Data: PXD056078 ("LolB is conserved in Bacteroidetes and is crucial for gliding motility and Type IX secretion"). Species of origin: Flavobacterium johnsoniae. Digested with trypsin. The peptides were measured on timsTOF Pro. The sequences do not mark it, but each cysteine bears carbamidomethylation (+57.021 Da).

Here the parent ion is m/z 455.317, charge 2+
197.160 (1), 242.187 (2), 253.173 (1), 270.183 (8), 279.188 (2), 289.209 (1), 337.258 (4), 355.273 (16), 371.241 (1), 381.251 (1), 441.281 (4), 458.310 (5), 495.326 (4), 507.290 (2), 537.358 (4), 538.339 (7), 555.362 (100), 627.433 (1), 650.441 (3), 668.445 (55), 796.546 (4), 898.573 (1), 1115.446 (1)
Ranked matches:
* LKIPLGIR: very strong, 99%
Modified residues: none; Calculated monoisotopic mass: 908.6171 Da; Cleavages seen: 4 of 7; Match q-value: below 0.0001; Organism: Flavobacterium johnsoniae; Stretches of unproven order: L5-R8
Annotated peaks: 242.187 is b2; 337.258 is b3-H2O; 355.273 is b3; 381.251 is int IPLG; 441.281 is y4-NH3; 458.310 is y4; 538.339 is y5-NH3; 555.362 is y5; 668.445 is y6; 796.546 is y7